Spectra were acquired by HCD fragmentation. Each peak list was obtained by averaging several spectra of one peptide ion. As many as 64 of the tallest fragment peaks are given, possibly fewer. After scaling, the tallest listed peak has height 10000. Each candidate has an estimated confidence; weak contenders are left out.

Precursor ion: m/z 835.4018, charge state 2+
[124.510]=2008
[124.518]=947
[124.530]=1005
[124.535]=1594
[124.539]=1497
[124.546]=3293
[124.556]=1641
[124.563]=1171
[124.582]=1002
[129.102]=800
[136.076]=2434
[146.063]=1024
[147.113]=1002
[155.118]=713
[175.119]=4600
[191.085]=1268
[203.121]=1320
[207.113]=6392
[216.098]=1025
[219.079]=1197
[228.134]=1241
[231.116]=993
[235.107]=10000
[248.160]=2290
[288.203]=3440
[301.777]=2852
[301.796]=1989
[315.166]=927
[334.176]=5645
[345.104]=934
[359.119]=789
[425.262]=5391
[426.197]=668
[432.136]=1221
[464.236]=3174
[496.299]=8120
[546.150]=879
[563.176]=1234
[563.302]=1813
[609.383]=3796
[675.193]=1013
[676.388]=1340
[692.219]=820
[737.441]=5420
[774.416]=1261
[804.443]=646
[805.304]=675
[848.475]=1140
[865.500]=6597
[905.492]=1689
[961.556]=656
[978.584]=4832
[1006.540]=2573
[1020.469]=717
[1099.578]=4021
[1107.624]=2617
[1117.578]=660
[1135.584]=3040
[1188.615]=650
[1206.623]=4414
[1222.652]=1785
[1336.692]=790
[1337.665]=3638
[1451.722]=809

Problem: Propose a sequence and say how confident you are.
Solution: MSDNDELQQIAHLR (prob. 0.99)

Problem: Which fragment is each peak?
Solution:
| m/z | ion |
|---|---|
| 175.119 | y1 |
| 191.085 | a2 |
| 219.079 | b2 |
| 288.203 | y2 |
| 345.104 | int(DND) |
| 359.119 | int(NDE) |
| 425.262 | y3 |
| 432.136 | int(SDND) |
| 496.299 | y4 |
| 546.150 | b5-NH3 |
| 563.176 | b5 |
| 609.383 | y5 |
| 675.193 | b6-NH3 |
| 692.219 | b6 |
| 737.441 | y6 |
| 805.304 | b7 |
| 848.475 | y7-NH3 |
| 865.500 | y7 |
| 961.556 | y8-NH3 |
| 978.584 | y8 |
| 1107.624 | y9 |
| 1222.652 | y10 |
| 1336.692 | y11 |
| 1451.722 | y12 |

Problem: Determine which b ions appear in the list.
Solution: b2, b5, b6 and b7.